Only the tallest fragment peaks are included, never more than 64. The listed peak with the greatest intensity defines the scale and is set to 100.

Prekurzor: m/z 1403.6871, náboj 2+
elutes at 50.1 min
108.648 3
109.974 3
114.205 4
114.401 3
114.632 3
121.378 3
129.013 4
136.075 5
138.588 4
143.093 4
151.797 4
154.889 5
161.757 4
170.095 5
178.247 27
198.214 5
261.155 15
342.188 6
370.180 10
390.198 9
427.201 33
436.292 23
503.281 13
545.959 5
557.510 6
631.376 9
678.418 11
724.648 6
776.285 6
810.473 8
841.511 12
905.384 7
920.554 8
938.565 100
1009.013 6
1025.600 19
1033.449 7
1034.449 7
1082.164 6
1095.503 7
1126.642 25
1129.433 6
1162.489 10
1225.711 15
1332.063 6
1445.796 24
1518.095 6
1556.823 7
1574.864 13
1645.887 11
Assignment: C(+39.99)LIGYSNNQEAQGYVTSPPLKLEGGK (confidence 70%)
Observed mass: 2805.360 Da
Assigned peaks:
- y9, 938.565
- b4, 427.201
- y11, 1126.642
- y14, 1445.796
- int. PPLK, 436.292
- y10, 1025.600
- y3, 261.155
- y12, 1225.711
- y5, 503.281
- y8, 841.511
- int. PPLKLE, 678.418
- b10, 1162.489
- b3, 370.180
- y6, 631.376
- y4, 390.198
- y9-H2O, 920.554
- b8, 905.384
- b9 M+1, 1034.449
- b9, 1033.449
- y15-NH3, 1556.823
- a3, 342.188
- imm Y, 136.075

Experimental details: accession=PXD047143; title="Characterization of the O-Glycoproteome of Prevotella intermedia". organism=Prevotella intermedia ATCC 25611 = DSM 20706. Enzyme: trypsin. Data were collected on Orbitrap Fusion Lumos.